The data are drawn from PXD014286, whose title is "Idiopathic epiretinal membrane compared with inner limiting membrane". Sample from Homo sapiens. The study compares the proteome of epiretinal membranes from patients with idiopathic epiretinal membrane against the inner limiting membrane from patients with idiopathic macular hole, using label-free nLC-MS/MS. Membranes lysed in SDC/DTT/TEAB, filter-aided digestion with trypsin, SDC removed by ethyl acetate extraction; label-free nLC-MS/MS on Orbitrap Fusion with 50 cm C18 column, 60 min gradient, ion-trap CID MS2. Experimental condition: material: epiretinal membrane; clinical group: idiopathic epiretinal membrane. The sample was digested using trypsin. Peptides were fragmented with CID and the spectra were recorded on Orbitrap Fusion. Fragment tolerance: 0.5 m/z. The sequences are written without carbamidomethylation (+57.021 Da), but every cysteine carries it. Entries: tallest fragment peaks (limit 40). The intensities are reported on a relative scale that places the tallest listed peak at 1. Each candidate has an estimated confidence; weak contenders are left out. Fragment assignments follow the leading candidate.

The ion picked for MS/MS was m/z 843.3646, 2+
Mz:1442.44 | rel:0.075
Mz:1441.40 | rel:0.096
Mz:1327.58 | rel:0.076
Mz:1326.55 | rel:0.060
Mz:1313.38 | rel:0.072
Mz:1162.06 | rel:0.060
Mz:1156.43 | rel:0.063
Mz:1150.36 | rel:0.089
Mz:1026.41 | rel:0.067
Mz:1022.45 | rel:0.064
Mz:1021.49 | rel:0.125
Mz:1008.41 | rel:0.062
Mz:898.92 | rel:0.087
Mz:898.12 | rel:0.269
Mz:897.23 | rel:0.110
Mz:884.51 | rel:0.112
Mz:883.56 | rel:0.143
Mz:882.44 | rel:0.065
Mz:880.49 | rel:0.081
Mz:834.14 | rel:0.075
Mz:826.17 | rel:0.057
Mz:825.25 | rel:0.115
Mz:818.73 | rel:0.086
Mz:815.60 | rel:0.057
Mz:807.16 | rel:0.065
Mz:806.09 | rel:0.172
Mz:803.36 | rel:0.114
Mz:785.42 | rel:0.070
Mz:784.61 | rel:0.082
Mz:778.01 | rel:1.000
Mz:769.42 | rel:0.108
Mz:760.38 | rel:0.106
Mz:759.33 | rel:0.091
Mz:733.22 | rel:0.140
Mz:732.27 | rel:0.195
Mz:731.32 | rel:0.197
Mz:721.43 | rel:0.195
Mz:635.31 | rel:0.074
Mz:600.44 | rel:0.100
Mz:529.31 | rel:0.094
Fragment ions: {"806.09": "b6", "807.16": "b6 isotope", "880.49": "y7", "1008.41": "y8", "1021.49": "b8", "1022.45": "b8 isotope", "1150.36": "b9", "1313.38": "b10", "1441.40": "b11", "1442.44": "b11 isotope"}
Putative peptide: CEMEQQSQEYQIL (confidence 0.90)
Formula: C69H108N18O27S2
Backbone bonds with an ion: 6 of 12
Protein: Keratin, type I cytoskeletal 16 (KRT16, P08779)
Species: Homo sapiens
Stretches of unproven order: C1-Q5, S7-Q8